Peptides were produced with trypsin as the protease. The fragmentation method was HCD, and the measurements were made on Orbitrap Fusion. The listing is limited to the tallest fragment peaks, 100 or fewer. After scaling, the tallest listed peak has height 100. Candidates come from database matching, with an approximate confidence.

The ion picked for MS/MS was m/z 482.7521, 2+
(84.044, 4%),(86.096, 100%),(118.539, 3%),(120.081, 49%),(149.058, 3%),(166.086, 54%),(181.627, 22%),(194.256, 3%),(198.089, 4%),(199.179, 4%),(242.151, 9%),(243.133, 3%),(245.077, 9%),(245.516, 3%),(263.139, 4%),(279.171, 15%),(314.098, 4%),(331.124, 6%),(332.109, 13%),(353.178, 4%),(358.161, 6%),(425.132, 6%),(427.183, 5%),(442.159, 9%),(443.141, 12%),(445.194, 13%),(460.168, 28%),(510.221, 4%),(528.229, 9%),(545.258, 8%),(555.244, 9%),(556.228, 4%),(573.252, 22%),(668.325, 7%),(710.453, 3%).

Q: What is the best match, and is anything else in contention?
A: QSDEIILF
Assignment confidence: confident

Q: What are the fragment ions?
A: Imm-E-H2O (84.044), Imm-L/I (86.096), Imm-F (120.081), y1 (166.086), b2-H2O (198.089), int(EI) (243.133), int(DE) (245.077), y2 (279.171), b3-NH3 (314.098), b3 (331.124), int(SDE) (332.109), int(DEI) (358.161), b4-H2O (442.159), b4-NH3 (443.141), int(SDEI) (445.194), b4 (460.168), a5 (545.258), b5-H2O (555.244), b5-NH3 (556.228), b5 (573.252), b6-H2O (668.325)

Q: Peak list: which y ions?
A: y1 and y2.

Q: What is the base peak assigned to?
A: m/z 86.096 is labelled Imm-L/I, which refers to the immonium ion of leucine or isoleucine.

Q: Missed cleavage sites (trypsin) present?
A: None were missed.